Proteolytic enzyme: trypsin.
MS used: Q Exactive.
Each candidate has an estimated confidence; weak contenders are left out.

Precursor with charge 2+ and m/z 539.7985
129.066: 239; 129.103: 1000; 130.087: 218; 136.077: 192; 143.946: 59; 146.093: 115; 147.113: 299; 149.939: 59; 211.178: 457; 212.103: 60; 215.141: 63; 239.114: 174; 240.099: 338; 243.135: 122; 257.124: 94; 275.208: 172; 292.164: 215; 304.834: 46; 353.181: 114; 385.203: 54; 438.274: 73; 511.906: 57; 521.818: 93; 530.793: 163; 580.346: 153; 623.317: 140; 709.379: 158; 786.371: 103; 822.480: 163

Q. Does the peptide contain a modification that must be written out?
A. No, nothing to report.

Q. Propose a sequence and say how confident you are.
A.
1. QQLEAAYKK [99%]

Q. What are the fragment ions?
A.
m/z 129.103: y1-18
m/z 240.099: b2-17
m/z 147.113: y1
m/z 130.087: y1-17
m/z 292.164: int. YK
m/z 136.077: Y immonium
m/z 239.114: b2-18
m/z 275.208: y2
m/z 530.793: precursor-18^2
m/z 822.480: y7
m/z 709.379: y6
m/z 580.346: y5
m/z 623.317: b6-18
m/z 243.135: int. LE
m/z 353.181: b3-17
m/z 786.371: b7-18
m/z 257.124: b2
m/z 438.274: y3
m/z 215.141: int. LE-28